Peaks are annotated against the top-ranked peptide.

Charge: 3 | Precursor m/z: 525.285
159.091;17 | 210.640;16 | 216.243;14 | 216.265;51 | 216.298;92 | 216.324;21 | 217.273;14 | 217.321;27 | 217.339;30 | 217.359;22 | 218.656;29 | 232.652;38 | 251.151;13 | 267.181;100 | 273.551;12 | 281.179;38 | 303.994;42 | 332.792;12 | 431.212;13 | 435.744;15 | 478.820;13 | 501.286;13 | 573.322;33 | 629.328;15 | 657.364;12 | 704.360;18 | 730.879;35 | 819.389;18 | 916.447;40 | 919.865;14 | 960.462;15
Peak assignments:
573.322 → y5
704.360 → y6
819.389 → y7
916.447 → y8
730.879 → y13++
232.652 → b4++
281.179 → b5++
435.744 → b8++
Top candidate: LPRPPPPDMPESLK
Probability: 99%
Share of listed intensity explained: 28% | Backbone bonds with an ion: 7 of 13 | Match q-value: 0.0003 | Protein match: Solute carrier family 25 member 3 (slc25a3a, Q6PC47) | Residues: 334-347

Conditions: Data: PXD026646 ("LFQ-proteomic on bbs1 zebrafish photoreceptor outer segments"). organism=Danio rerio. Study of the role of Bbs1/BBSome in zebrafish photoreceptor outer segment protein composition. Outer segments were mechanically isolated and sucrose-gradient enriched from adult (5 month) zygotic bbs1 mutants and wild-type sibling controls (4 pooled samples each) and analysed by label-free quantitative proteomics. Experimental condition: material: photoreceptor outer segments (retina); genotype: bbs1 knockout; time: adult, 5 months; extract: sucrose gradient enriched outer segments. The digesting enzyme was trypsin. MS instrument: Q Exactive HF | fragmentation: HCD.